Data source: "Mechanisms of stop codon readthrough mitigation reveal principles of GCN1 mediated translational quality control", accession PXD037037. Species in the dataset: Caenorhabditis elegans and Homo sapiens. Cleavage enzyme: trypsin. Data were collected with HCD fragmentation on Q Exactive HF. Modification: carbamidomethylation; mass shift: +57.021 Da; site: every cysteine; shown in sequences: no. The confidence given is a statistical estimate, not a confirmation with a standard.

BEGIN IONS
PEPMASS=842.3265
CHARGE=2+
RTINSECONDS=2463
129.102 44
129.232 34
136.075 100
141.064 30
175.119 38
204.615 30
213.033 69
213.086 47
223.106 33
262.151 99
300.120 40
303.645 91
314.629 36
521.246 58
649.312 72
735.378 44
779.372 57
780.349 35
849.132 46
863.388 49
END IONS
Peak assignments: 175.119 = y1; 262.151 = y2; 521.246 = y4; 649.312 = y5; 780.349 = y6; 863.388 = y7-CH4SO; 213.086 = b2-H2O; 300.120 = b3-H2O; 136.075 = immonium Y
ID: ETSYEM[+15.9949]M[+15.9949]MQCVSR
Probability: 0.90
Mods: oxidation on M6 and oxidation on M7 | Protein: Mitochondrial carrier homolog 1 (MTCH1, Q9NZJ7) | Residues: 197-209 | Taxon: Homo sapiens | Neutral mass: 1682.638 Da | Residues whose order the peaks leave open: E1-M7, C10-V11